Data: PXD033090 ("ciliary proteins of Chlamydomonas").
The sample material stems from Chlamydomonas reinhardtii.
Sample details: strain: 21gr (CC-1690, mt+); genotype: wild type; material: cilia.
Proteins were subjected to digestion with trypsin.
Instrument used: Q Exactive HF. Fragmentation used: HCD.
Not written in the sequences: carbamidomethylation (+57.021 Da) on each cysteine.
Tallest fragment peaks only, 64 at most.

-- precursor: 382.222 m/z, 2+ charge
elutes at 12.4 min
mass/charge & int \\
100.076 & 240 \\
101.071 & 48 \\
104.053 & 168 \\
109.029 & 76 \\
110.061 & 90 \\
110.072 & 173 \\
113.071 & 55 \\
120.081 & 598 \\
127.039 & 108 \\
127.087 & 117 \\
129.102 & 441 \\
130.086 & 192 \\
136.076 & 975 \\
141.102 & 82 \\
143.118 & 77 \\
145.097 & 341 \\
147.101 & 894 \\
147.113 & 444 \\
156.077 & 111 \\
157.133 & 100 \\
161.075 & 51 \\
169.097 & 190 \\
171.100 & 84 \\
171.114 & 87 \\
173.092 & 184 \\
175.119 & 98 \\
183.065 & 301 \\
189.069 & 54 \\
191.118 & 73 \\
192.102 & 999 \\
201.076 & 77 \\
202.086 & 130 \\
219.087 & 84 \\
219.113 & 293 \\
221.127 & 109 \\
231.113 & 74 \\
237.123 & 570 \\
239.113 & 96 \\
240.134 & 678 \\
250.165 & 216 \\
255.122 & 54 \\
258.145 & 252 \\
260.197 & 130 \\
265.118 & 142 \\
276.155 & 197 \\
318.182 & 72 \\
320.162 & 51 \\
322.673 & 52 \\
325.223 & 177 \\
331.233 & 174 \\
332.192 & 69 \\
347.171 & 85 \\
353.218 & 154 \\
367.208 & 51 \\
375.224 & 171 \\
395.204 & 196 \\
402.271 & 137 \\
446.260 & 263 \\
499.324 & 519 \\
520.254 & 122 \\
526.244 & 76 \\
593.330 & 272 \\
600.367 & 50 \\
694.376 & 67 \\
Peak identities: 147.113 y1 +K, 260.197 y2 +L, 331.233 y3 +A, 402.271 y4 +A, 499.324 y5 +P, 250.165 y5++, 600.367 y6 +T, 265.118 b2 +YT, 129.102 y1-H2O, 130.086 y1-NH3, 237.123 a2, 240.134 internal-PAA, 353.218 internal-PAAL, 136.076 imm. Y
Candidate: YTPAALK (confidence 99%)
Modified residues: none
Monoisotopic mass: 762.4276 Da
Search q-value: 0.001
Protein: Calponin-homology (CH) domain-containing protein (CHLRE_17g704300v5, A0A2K3CP55)
Residues: 2615-2621
Species: Chlamydomonas reinhardtii
Observed mass: 762.429 Da